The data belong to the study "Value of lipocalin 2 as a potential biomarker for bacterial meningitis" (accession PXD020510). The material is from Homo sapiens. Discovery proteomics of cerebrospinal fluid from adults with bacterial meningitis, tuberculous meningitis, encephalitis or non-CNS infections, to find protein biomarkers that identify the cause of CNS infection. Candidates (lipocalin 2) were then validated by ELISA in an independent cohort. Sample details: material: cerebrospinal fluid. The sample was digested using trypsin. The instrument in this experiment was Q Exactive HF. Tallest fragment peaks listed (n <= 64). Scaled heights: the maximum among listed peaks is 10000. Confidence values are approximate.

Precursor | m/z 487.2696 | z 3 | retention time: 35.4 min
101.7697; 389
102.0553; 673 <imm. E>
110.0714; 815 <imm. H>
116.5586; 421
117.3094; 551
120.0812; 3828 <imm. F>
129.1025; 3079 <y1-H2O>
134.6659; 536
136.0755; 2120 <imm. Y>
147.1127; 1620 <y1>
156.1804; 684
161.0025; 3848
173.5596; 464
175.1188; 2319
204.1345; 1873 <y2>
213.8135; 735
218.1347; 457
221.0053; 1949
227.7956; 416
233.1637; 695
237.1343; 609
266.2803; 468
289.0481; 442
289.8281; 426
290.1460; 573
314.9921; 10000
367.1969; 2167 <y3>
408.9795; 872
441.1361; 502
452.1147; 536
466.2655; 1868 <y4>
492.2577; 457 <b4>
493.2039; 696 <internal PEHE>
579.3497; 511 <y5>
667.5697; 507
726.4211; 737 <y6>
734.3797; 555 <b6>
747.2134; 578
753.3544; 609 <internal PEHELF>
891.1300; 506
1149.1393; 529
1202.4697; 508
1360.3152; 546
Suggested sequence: KPEHELFLVYGK
Confidence: 99%
Monoisotopic mass: 1458.7871 Da
Mass error: -0.1 ppm
Share of listed intensity explained: 41%
Backbone bonds with an ion: 7 of 11
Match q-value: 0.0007
From protein: Prolow-density lipoprotein receptor-related protein 1 (LRP1, Q07954)
Location: 521-532
Neutral mass: 1458.787 Da
Order not shown by the fragments: K1-H4, E5-L6